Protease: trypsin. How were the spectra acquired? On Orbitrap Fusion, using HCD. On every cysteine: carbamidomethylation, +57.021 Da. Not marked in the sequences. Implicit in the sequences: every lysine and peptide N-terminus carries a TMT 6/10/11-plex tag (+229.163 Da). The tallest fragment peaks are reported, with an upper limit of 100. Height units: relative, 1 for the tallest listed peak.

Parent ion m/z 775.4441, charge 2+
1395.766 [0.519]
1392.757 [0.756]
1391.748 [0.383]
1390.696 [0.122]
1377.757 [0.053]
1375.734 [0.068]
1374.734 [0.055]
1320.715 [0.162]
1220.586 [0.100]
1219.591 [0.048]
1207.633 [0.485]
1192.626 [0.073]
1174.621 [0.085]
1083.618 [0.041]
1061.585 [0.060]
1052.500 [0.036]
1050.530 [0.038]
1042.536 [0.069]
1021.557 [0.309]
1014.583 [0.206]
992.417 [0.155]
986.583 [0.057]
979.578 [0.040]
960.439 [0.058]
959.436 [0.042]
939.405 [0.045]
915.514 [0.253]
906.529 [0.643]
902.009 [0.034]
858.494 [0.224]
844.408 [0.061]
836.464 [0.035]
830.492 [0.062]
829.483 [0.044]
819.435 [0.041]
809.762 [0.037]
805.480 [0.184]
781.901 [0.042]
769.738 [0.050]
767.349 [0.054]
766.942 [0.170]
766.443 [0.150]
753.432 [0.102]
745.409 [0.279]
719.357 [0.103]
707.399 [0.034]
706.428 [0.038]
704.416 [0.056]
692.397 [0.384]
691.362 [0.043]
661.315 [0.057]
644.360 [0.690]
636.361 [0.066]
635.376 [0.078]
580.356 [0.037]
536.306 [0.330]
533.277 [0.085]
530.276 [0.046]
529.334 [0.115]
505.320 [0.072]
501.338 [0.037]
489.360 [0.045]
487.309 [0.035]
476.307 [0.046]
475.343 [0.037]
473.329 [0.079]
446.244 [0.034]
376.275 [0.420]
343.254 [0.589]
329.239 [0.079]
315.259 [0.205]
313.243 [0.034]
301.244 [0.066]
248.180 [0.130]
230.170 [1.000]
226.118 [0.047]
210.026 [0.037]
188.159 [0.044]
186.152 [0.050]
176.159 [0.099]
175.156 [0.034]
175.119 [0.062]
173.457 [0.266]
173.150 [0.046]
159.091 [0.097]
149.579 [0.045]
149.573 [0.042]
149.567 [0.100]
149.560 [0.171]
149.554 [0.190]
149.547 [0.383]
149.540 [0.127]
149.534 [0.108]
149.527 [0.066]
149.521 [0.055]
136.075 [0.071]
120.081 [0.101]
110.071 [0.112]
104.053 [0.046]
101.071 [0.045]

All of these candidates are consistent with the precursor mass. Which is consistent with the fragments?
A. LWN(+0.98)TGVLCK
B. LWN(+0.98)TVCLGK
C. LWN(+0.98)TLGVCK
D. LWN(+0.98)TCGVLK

LWN(+0.98)TLGVCK, choice C.

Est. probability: 99%
Ions assigned: 159.091 is immonium W, 230.170 is cleaved tag, 315.259 is a1, 343.254 is b1, 376.275 is y1, 501.338 is a2, 529.334 is b2, 536.306 is y2, 635.376 is y3, 644.360 is b3, 692.397 is y4, 745.409 is b4, 766.443 is p-H2O^2+, 766.942 is p-H2O^2+ M+1, 805.480 is y5, 858.494 is b5, 906.529 is y6, 915.514 is b6, 986.583 is a7, 1014.583 is b7, 1021.557 is y7, 1174.621 is b8, 1207.633 is y8